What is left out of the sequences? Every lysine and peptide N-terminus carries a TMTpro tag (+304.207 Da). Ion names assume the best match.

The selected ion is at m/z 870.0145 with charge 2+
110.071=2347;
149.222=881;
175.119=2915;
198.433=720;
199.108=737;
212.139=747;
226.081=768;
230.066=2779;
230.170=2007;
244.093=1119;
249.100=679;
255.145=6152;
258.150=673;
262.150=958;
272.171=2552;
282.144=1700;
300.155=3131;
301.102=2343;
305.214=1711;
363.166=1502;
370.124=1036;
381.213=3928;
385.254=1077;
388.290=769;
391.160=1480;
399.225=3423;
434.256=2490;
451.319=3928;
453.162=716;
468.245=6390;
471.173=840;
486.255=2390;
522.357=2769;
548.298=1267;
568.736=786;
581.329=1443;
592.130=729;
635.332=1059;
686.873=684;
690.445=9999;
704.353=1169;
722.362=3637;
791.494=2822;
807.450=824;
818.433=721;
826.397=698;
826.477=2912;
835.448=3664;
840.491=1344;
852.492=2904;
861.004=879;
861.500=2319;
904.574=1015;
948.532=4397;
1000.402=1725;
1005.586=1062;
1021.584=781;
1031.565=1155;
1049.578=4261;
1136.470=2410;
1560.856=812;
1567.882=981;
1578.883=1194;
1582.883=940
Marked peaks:
- 451.319: y(1) +K
- 522.357: y(2) +A
- 690.445: y(4) +PA
- 791.494: y(5) +T
- 904.574: y(6) +L
- 434.256: b(1) +E
- 548.298: b(2) +N
- 635.332: b(3) +S
- 722.362: b(4) +S
- 835.448: b(5) +L
- 948.532: b(6) +L
- 1049.578: b(7) +T
- 704.353: b(4)-18
- 1031.565: b(7)-18
- 807.450: a(5)
- 1021.584: a(7)
- 861.004: prec-18^2
- 861.500: prec-17^2
- 305.214: intact tag
Interpretation: ENSSLLTPAAK 99%
Mods: only the fixed ones
Share of listed intensity explained: 39%
Cleavages seen: 9 of 10
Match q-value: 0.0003
Protein: Transcription initiation factor TFIID subunit 11 (Taf11, Q99JX1)

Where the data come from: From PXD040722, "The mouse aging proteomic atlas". In terms of species, the sample is from Mus musculus. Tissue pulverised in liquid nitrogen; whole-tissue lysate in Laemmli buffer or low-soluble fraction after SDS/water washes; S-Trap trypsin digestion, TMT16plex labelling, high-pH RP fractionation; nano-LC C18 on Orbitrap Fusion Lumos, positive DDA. Sample conditions: strain: C57BL/6J; genotype: wild type; mixed in run: ages 6, 15, 24 and 30 months. Proteolysis: trypsin. Spectra from Orbitrap Fusion Lumos.